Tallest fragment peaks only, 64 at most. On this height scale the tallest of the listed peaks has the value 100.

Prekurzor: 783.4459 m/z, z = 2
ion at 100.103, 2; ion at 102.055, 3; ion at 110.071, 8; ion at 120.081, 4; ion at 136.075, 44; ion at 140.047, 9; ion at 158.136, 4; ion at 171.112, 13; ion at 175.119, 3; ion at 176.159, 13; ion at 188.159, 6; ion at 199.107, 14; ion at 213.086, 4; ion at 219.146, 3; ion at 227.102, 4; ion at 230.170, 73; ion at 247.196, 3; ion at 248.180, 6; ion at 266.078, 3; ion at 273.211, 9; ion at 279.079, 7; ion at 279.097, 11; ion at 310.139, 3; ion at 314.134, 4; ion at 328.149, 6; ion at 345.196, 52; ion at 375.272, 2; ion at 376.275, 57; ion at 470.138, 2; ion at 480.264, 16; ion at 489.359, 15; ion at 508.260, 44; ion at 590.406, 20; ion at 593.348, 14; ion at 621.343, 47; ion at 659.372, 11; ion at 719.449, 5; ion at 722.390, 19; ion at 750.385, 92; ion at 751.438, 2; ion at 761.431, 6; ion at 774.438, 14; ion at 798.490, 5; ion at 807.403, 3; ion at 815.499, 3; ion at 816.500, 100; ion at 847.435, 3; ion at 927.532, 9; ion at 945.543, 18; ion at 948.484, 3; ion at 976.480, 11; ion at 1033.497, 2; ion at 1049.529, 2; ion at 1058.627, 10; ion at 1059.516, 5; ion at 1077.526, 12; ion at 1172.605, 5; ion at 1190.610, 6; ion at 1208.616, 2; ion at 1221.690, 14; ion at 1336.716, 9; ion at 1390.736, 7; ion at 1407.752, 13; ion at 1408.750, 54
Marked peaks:
* 376.275 = y1
* 489.359 = y2
* 590.406 = y3
* 719.449 = y4
* 816.500 = y5
* 945.543 = y6
* 1058.627 = y7
* 1221.690 = y8
* 345.196 = b1
* 508.260 = b2
* 621.343 = b3
* 750.385 = b4
* 847.435 = b5
* 976.480 = b6
* 1077.526 = b7
* 1190.610 = b8
* 798.490 = y5-H2O
* 927.532 = y6-H2O
* 1059.516 = b7-H2O
* 1172.605 = b8-H2O
* 480.264 = a2
* 593.348 = a3
* 722.390 = a4
* 948.484 = a6
* 1049.529 = a7
* 774.438 = p-H2O²⁺
* 199.107 = int. EP-CO
* 227.102 = int. EP
* 310.139 = int. PET-H2O
* 328.149 = int. PET
* 102.055 = immonium E
* 136.075 = immonium Y
* 230.170 = intact tag
Best hit: (tmt)-DYLEPETIK(tmt), probability 99%
PTMs: a TMT 6/10/11-plex tag on the N-terminus and a TMT 6/10/11-plex tag on K9 | Elemental formula: C66[13C]8H118N12[15N]2O22 | Calculated monoisotopic mass: 1564.8754 Da | Mass error: +1.2 ppm | Intensity explained: 76% | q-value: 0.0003 | Species: Nematostella vectensis | Observed mass: 1564.877 Da | Order not shown by the fragments: none

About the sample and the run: Sample source (organism): Nematostella vectensis. The digestion used trypsin. Note that the instrument was Q Exactive.